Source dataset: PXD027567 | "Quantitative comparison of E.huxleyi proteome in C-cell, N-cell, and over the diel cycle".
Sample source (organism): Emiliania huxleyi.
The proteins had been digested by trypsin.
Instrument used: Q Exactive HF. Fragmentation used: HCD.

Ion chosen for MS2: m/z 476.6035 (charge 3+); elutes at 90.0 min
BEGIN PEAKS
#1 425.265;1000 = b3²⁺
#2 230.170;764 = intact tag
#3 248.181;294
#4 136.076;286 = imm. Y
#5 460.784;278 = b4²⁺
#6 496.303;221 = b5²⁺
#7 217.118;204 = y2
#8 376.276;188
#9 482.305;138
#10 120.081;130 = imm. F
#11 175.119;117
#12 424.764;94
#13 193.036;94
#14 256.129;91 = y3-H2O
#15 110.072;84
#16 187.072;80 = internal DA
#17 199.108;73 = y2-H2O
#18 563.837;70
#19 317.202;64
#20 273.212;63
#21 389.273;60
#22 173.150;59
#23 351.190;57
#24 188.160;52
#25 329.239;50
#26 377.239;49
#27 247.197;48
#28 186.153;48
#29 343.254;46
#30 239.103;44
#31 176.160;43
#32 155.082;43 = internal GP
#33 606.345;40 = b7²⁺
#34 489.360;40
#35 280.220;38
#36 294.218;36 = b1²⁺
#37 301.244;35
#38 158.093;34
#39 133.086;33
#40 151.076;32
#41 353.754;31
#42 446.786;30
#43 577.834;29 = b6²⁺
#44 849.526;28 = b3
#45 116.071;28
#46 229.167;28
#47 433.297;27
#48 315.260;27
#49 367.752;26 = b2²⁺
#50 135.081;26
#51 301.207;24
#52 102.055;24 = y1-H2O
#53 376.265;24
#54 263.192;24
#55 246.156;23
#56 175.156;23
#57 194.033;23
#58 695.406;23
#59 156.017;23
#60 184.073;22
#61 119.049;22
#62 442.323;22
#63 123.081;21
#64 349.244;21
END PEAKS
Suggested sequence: [TMT6plex]-K[TMT6plex]FDAAYGPT
Confidence: 99%
Close rivals: none
Mods: a TMT 6/10/11-plex tag on the N-terminus and a TMT 6/10/11-plex tag on K1 | Calculated mass: 1426.7862 Da | Mass error: +1.7 ppm | Bonds covered: 7 of 8 | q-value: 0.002 | Source protein: Geranylgeranyl diphosphate reductase, chloroplastic (EMIHUDRAFT_432259, R1C779) | Neutral mass: 1426.789 Da | Termini: one end was not made by the enzyme | Stretches of unproven order: P8-T9